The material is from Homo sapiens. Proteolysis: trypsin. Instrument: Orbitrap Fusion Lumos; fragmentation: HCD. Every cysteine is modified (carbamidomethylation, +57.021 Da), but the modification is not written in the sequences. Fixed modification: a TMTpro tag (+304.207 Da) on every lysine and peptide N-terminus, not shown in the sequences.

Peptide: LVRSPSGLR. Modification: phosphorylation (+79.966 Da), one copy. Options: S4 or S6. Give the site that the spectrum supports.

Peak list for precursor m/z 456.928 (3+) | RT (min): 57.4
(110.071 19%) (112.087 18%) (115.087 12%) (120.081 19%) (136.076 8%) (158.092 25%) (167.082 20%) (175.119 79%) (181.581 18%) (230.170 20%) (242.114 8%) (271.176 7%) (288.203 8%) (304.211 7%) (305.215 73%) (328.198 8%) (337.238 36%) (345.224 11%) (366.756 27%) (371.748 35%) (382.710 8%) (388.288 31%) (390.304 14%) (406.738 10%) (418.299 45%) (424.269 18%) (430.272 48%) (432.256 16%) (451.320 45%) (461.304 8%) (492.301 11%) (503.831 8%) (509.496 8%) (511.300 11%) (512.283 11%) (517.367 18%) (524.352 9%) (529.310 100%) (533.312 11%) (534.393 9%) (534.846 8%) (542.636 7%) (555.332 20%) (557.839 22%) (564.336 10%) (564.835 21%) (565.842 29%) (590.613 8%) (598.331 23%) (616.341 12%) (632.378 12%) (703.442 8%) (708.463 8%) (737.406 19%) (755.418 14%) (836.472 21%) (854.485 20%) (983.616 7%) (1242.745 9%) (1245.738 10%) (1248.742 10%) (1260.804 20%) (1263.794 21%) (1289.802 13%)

S4 carries the modification: LVRS[Phospho]PSGLR. Ion evidence (y4 at 432.256 and y5 at 529.310) fits S4, not S6.

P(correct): 0.99
Ion assignments: immonium R-NH3 (112.087); y1-NH3 (158.092); y1 (175.119); internal-PSG (242.114); y2-NH3 (271.176); y2 (288.203); intact tag (305.215); y3-NH3 (328.198); b3²⁺ (337.238); y3 (345.224); b4-H3PO4²⁺ (371.748); a1 (390.304); b1 (418.299); precursor-H3PO4³⁺ (424.269); y4 (432.256); b7-H3PO4²⁺ (492.301); y5-H2O (511.300); y5-NH3 (512.283); b2 (517.367); y5 (529.310); y6-H3PO4 (598.331)